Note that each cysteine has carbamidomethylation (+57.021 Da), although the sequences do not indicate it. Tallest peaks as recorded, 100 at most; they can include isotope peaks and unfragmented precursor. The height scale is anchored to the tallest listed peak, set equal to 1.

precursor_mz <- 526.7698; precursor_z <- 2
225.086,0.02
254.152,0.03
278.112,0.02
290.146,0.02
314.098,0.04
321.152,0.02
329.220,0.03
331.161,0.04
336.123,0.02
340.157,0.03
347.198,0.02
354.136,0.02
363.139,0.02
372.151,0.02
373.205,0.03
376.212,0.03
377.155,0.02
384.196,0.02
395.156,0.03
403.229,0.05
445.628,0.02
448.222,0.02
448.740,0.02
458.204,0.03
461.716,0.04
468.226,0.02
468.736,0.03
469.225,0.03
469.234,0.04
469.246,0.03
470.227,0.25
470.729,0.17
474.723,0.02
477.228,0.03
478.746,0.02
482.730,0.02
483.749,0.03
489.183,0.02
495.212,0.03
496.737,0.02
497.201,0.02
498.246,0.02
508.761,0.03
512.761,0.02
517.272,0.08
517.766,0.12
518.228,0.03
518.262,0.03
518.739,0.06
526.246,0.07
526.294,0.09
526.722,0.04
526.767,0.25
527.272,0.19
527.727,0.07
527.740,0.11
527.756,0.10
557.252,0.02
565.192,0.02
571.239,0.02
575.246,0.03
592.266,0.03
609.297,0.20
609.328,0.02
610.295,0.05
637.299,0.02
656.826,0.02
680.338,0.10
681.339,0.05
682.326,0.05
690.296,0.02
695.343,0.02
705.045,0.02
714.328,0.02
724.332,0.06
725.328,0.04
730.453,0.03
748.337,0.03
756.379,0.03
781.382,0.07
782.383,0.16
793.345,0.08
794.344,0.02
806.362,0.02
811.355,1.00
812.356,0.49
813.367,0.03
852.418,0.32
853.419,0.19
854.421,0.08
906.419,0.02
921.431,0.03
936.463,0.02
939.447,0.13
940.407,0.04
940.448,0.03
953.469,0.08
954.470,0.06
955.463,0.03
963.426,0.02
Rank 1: VTATYNAANK (very strong, 99%)
Mods: none | Chemical formula: C45H73N13O16 | Matched intensity: 27% | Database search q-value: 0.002
Peak annotations:
  254.152 b(3)-H2O
  373.205 b(4)
  403.229 y(4)
  468.226 y(9)-H2O^2
  517.272 y(5)
  517.766 parent-H2O^2
  518.262 parent-NH3^2
  526.767 parent^2
  527.272 parent^2+i
  680.338 y(6)
  681.339 y(6)+i
  781.382 y(7)
  852.418 y(8)
  853.419 y(8)+i
  854.421 y(8)+2i
  906.419 b(9)
  953.469 y(9)
  954.470 y(9)+i

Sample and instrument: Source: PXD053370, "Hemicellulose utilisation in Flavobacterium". The sample is from Flavobacterium sp. F52. Sample details: material: whole cells; medium: minimal A medium with glucose. Digestion was done with trypsin. The instrument used was Orbitrap Fusion.